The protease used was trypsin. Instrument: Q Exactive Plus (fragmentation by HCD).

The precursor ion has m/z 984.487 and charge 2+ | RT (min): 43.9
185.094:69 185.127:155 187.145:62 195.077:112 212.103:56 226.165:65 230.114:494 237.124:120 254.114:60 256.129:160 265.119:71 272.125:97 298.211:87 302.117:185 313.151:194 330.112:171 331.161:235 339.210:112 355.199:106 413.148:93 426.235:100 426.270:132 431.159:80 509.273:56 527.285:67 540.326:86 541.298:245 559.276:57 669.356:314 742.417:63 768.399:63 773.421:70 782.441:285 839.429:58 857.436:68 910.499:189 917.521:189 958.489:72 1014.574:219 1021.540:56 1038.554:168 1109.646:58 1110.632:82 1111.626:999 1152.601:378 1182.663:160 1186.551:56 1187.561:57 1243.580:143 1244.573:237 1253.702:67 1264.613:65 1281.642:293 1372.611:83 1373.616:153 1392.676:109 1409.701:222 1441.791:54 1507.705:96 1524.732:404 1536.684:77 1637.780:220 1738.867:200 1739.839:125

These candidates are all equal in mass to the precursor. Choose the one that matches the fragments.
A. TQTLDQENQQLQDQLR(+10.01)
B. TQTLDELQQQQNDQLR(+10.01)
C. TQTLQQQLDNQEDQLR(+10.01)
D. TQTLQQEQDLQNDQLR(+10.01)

Best fit: A
Matched b and y ions stand at 16 for A, 11 for B, 9 for C and 9 for D.

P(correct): 0.99
Matched peaks: 185.127 (y1), 212.103 (b2-H2O), 230.114 (b2), 298.211 (y2), 313.151 (b3-H2O), 331.161 (b3), 426.235 (b4-H2O), 426.270 (y3), 541.298 (y4), 559.276 (b5), 669.356 (y5), 782.441 (y6), 910.499 (y7), 1021.540 (y8-NH3), 1038.554 (y8), 1152.601 (y9), 1264.613 (y10-NH3), 1281.642 (y10), 1392.676 (y11-NH3), 1409.701 (y11), 1507.705 (y12-NH3), 1524.732 (y12), 1738.867 (y14)